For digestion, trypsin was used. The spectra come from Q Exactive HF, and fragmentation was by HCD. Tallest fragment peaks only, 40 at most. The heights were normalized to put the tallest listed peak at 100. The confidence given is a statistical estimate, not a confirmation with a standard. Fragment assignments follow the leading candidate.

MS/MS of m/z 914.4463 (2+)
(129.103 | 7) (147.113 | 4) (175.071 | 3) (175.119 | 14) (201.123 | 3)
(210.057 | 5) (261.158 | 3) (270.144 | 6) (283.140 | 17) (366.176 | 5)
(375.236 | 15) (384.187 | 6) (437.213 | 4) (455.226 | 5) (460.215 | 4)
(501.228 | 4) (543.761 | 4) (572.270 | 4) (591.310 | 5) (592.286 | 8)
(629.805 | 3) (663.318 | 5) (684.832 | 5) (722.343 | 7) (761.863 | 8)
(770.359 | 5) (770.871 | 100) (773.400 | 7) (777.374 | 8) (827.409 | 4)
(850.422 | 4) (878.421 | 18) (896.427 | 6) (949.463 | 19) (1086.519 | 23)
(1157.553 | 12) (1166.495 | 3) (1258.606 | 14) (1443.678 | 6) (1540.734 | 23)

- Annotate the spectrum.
  175.119 [y1 +R], 375.236 [y3 +TV], 591.310 [y5 +TD], 777.374 [y7 +GE], 878.421 [y8 +T], 949.463 [y9 +A], 1086.519 [y10 +H], 543.761 [y10^2+], 1157.553 [y11 +A], 1258.606 [y12 +T], 629.805 [y12^2+], 1443.678 [y14 +GQ], 722.343 [y14^2+], 1540.734 [y15 +P], 770.871 [y15^2+], 827.409 [y16^2+ +I], 175.071 [b2 +SS], 684.832 [y13-18^2+], 761.863 [y15-18^2+], 270.144 [b3-18], 201.123 [internal SI], 283.140 [internal PGQ], 384.187 [internal PGQT], 455.226 [internal PGQTA], 592.286 [internal PGQTAH]

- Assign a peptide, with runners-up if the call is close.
  SSIPGQTAHATGETDTVR
ID confidence: 99%

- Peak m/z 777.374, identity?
  m/z 777.374 corresponds to y7, i.e. the last 7 residues (GETDTVR), charge 1+.

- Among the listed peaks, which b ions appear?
  b2.

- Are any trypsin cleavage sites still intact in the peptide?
  Missed sites: 0.